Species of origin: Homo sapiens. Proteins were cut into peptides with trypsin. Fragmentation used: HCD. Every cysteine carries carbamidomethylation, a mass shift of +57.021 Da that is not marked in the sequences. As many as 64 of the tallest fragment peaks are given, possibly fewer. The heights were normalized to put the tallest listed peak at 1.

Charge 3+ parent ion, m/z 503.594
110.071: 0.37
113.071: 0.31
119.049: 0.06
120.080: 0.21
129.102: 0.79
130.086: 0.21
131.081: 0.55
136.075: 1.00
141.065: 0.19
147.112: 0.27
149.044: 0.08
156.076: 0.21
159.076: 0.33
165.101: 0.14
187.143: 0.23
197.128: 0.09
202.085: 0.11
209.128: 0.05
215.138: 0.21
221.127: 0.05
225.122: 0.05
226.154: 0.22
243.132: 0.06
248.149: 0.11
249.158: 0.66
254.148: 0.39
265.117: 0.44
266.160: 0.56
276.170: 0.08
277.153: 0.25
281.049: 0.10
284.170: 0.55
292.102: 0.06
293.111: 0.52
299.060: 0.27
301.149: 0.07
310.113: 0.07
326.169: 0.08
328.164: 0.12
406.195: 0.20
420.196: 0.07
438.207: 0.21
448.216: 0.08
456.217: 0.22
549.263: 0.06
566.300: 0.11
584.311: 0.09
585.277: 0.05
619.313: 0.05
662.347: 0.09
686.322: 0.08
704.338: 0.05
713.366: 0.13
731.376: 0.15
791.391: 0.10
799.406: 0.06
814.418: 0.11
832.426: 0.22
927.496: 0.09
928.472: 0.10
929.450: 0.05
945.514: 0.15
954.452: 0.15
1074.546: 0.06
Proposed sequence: GTLYELTFKGDHK
How sure: 99%
Modifications: none; Formula: C69H105N17O21; Calculated monoisotopic mass: 1507.7671 Da; Share of listed intensity explained: 78%; Bonds covered: 10 of 12; Taxon: Homo sapiens
Interpreted peaks: y1 (147.112), y2 (284.170), y4 (456.217), y5 (584.311), y6 (731.376), y7 (832.426), y8 (945.514), y9 (1074.546), y10^2+ (619.313), b2 (159.076), y1-H2O (129.102), y1-NH3 (130.086), y2-H2O (266.160), y4-H2O (438.207), y5-H2O (566.300), y6-H2O (713.366), y7-H2O (814.418), y8-H2O (927.496), b2-H2O (141.065), b3-H2O (254.148), a2 (131.081), internal TL-CO (187.143), internal TL-H2O (197.128), internal TL (215.138), internal EL-H2O (225.122), internal EL (243.132), internal LY-CO (249.158), internal YE-CO (265.117), internal FK (276.170), internal LY (277.153), internal YE (293.111), internal KGD (301.149), internal GDH (310.113), internal LYE (406.195), internal FKGD (448.216), imm(H) (110.071), imm(F) (120.080), imm(Y) (136.075)